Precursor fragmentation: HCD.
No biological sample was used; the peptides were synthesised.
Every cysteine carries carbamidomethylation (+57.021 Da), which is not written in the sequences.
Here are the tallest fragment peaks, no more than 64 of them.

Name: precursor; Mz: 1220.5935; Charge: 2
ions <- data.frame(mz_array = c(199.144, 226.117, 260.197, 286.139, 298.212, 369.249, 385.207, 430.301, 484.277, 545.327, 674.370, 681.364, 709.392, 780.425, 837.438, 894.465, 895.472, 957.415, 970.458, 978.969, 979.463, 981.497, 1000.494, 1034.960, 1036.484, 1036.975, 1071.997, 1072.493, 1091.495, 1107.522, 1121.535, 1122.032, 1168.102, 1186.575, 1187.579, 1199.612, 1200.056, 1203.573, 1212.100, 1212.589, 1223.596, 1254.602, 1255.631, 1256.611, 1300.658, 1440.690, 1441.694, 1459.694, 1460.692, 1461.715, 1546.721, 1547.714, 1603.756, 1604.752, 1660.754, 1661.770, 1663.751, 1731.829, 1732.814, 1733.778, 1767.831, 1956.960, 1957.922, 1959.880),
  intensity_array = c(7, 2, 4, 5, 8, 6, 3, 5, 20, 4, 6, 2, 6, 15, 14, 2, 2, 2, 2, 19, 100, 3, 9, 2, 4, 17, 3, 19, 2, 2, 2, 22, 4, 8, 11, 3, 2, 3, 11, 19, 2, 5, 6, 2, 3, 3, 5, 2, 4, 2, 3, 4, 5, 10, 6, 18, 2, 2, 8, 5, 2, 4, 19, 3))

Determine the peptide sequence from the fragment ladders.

For the precursor at m/z 1220.5935 in charge state 2+, the neutral mass is 2439.172 Da.

y-ion series, C-terminus onward, starting at 19.018 (water plus a proton):
y2 260.197: +241.179 = a gap that fits K + L/I (order open)
y4 430.301: +170.104 = a gap that fits A + V, or G + L/I (order open)
y5 545.327: +115.026 = D
y6 674.370: +129.043 = E
y8 1000.494: +326.124 = possibly Y + Y
y9 1186.575: +186.081 = W
y11 1459.694: +273.119 = a gap that fits C(+57.02) + L/I, or S + W (order open)
y12 1546.721: +87.027 = S
y 1660.754: +114.033 = possibly N, or G + G
What remains between the final y ion and the whole peptide (MH+)? 779.43 = an unassigned stretch

From the N-terminus, the b series, with one proton (1.007) as its origin:
b2 199.144: +198.137 = possibly V + V
b3 298.212: +99.068 = V
b4 369.249: +71.037 = A
b5 484.277: +115.028 = D
b7 709.392: +225.115 = a gap that fits P + Q (order open)
b8 780.425: +71.033 = A
b9 837.438: +57.013 = G
b10 894.465: +57.027 = G
b11 981.497: +87.032 = S
b13 1254.602: +273.105 = a gap that fits C(+57.02) + L/I, or S + W (order open)
b14 1440.690: +186.088 = W
b15 1603.756: +163.066 = Y

b 1603.756 plus y 674.370 differs from the neutral mass plus two protons by 163.06 = Y

The steps fix {198.137}VAD{225.115}AGGS{273.105}WYYED{170.104}{241.179}, where a mass stands for residues that they leave open.

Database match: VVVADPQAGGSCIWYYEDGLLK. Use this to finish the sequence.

Gap 198.137 -> VV (198.137)
Gap 225.115 -> PQ (225.111)
Gap 273.105 -> C[Carbamidomethyl]I (273.115)
Gap 170.104 -> GL (170.106)
Gap 241.179 -> LK (241.179)
Peptide mass: 2439.178 Da (calculated).

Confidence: 0.99
Peak annotations: 199.144 -> b2, 260.197 -> y2, 286.139 -> VAD internal, 298.212 -> b3, 369.249 -> b4, 385.207 -> VVAD internal, 430.301 -> y4, 484.277 -> b5, 545.327 -> y5, 674.370 -> y6, 709.392 -> b7, 780.425 -> b8, 837.438 -> b9, 894.465 -> b10, 895.472 -> b10 isotope, 970.458 -> y17-17^2+, 978.969 -> y17^2+, 981.497 -> b11, 1000.494 -> y8, 1036.484 -> y18^2+, 1071.997 -> y19^2+, 1121.535 -> y20^2+, 1186.575 -> y9, 1187.579 -> y9 isotope, 1212.100 -> parent-17^2+, 1254.602 -> b13, 1440.690 -> b14, 1441.694 -> y11-18, 1459.694 -> y11, 1546.721 -> y12, 1547.714 -> y12 isotope, 1603.756 -> b15, 1660.754 -> y14, 1731.829 -> y15